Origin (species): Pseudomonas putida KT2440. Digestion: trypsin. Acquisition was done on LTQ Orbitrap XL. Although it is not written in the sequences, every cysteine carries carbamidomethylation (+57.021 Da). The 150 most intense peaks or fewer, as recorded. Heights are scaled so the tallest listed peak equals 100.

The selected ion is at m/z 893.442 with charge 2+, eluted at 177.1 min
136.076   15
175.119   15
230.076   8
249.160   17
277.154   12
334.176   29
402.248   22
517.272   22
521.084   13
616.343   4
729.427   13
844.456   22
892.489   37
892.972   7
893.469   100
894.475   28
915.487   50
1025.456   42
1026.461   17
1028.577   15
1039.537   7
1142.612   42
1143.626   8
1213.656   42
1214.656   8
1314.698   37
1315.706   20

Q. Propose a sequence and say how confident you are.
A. DNNQTANLADLVDAGVR
Assignment confidence: very high

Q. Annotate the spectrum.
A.
175.119	y1
402.248	y4
517.272	y5
616.343	y6
729.427	y7
844.456	y8
915.487	y9
1028.577	y10
1142.612	y11
1213.656	y12
1314.698	y13
230.076	b2
1214.656	y12+i
1315.706	y13+i

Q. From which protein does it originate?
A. Peptidase (ydcP, Q88H64), residues 221 to 237.

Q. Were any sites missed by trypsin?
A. No.

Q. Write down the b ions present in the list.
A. b2.

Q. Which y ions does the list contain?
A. y1, y4, y5, y6, y7, y8, y9, y10, y11, y12 and y13.